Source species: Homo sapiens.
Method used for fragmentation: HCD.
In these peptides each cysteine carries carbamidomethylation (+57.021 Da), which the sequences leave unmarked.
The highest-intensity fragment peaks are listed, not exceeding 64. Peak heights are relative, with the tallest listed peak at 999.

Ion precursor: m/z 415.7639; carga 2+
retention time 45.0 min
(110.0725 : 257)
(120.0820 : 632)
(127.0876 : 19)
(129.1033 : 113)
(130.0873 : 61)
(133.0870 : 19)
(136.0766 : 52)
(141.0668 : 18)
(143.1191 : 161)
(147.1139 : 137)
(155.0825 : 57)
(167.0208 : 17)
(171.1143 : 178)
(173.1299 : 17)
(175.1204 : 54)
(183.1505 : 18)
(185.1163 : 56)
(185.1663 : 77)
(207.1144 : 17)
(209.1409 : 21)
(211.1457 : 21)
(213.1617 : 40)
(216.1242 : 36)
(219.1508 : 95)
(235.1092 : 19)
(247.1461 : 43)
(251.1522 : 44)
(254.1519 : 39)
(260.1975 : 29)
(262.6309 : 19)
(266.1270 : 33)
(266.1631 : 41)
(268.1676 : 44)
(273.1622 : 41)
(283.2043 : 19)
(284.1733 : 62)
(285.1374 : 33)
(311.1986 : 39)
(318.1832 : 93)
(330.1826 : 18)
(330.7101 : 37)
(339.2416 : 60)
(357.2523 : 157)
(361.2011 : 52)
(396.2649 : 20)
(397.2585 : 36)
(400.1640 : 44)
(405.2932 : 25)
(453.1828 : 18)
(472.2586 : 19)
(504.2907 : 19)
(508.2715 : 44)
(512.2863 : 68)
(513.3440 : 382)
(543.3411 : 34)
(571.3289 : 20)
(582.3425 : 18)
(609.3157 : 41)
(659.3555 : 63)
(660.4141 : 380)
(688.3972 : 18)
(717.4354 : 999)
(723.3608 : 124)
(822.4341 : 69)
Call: LGFVGPLK, 0.99
Mods: none
Chemical formula: C41H67N9O9
Precursor mass error: +8.5 ppm
Explained intensity: 69%
Bonds covered: 6 of 7
Source protein: Succinate--CoA ligase [GDP-forming] subunit beta, mitochondrial (SUCLG2, Q96I99)
Organism: Homo sapiens
Interpreted peaks:
y7: 717.4354
imm. F: 120.0820
y5: 513.3440
y6: 660.4141
b2: 171.1143
a2: 143.1191
y3: 357.2523
y1: 147.1139
y1-H2O: 129.1033
internal FV-CO: 219.1508
b3: 318.1832
y1-NH3: 130.0873
y3-H2O: 339.2416
internal GP: 155.0825
internal GPL: 268.1676
internal FV: 247.1461
internal VGP: 254.1519
y6^2+: 330.7101
y2: 260.1975
internal PL: 211.1457
b6: 571.3289
y4-H2O: 396.2649
internal GP-CO: 127.0876
internal PL-CO: 183.1505